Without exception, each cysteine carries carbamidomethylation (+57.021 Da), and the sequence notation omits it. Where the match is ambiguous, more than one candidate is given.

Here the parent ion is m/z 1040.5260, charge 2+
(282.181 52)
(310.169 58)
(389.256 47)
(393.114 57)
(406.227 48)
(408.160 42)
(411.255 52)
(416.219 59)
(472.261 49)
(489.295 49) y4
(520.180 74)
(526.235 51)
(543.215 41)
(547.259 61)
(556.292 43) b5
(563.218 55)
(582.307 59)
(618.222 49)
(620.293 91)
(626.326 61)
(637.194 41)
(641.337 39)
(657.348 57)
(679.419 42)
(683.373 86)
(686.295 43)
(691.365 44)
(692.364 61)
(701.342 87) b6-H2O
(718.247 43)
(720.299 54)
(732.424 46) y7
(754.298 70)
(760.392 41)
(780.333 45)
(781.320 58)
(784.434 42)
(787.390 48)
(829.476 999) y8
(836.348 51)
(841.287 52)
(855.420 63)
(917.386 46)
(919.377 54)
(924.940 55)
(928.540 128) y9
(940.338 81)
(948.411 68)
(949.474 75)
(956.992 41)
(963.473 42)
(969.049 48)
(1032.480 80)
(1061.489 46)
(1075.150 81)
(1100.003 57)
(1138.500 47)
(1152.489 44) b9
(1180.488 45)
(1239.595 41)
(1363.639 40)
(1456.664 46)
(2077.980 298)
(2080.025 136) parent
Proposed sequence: VLVEDYCCLVPGSVQTLK [90%]
Elemental formula: C91H150N22O29S2 | Calculated monoisotopic mass: 2079.0380 Da | Mass error: -0.3 ppm | Backbone bonds with an ion: 5 of 17 | Protein match: Integrator complex subunit 15 (Ints15, Q8BGA7) | Residues: 151-168 | Organism: Mus musculus | Neutral mass: 2079.037 Da

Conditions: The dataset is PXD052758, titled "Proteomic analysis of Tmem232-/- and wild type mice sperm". This one is from Mus musculus. Experimental condition: material: sperm from caudal epididymis; time: 8 weeks old; multiplexed genotypes: Tmem232 knockout and wild type. Digested with trypsin. Recorded on timsTOF Pro. Multiply charged fragments may be listed at their singly charged m/z, since the data were charge-deconvoluted.